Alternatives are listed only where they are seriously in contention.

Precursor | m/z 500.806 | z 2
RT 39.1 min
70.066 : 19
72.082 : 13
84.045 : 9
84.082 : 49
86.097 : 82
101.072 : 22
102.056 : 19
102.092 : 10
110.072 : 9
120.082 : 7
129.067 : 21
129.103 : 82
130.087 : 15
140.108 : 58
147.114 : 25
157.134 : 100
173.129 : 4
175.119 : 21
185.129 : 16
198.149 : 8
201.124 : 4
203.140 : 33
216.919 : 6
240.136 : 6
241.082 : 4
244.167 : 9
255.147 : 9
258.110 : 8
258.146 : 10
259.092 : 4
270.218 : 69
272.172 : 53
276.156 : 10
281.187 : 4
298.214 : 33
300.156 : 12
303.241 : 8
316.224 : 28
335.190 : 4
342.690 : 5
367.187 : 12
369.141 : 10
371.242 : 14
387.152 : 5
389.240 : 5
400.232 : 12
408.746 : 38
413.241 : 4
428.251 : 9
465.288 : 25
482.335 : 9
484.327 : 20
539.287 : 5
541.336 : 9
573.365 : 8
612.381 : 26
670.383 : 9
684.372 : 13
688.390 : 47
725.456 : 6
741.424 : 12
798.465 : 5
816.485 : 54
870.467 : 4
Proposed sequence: ALDKIAEIK
Probability correct: 0.60
Next best: ALDKIAIEK 0.35
The peaks leave doubt about the order of one residue pair.
Fragment annotation for the leading candidate:
157.13,a2
129.10,y1-H2O
86.10,L/I immonium
816.49,y7
84.08,K-NH3 immonium
408.75,y7^2
147.11,y1
465.29,y8^2
102.06,E immonium
185.13,b2
130.09,y1-NH3
400.23,y7-NH3^2
300.16,b3
541.34,b5
428.25,b4
84.05,E-H2O immonium
573.37,y5
389.24,y3

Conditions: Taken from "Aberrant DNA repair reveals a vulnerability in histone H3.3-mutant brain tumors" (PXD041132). The sample derives from Homo sapiens. Sample details: strain: U2OS; material: cells (histone gel bands from total extract). Digestion was done with trypsin. Instrument used: Q Exactive HF. Fragmentation used: HCD.